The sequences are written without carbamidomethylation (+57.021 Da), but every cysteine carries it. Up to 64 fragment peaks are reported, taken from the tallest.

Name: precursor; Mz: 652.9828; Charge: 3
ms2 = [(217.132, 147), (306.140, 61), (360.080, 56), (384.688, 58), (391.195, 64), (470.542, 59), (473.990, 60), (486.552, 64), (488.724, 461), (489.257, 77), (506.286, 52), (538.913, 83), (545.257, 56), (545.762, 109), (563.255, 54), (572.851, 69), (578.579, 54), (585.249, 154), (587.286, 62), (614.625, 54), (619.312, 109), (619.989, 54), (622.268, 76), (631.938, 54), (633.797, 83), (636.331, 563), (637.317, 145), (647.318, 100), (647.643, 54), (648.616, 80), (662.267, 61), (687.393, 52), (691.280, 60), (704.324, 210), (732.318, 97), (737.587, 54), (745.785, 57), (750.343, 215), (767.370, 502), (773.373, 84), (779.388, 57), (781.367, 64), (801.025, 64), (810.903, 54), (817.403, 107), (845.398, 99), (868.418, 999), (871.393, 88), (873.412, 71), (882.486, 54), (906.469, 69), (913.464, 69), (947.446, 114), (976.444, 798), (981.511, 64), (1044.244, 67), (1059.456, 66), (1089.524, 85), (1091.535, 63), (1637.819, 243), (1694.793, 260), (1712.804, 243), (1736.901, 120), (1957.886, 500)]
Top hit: MIFKDDPEITMFDLNK (confidence 90%)
Modified residues: none; Intensity explained: 52%; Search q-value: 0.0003; Measured neutral mass: 1955.927 Da; Peptide ends: one end was not made by the enzyme; Order not shown by the fragments: F3-D6, P7-E8, D13-K16
Peaks accounted for: 489.257: y4; 636.331: y5; 767.370: y6; 868.418: y7; 981.511: y8; 1712.804: y14; 913.464: y15++; 750.343: b6; 976.444: b8; 488.724: b8++; 1089.524: b9; 545.257: b9++; 619.312: y5-NH3; 1694.793: y14-H2O; 217.132: a2; 391.195: internal FKD

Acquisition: Proteolysis was carried out with trypsin.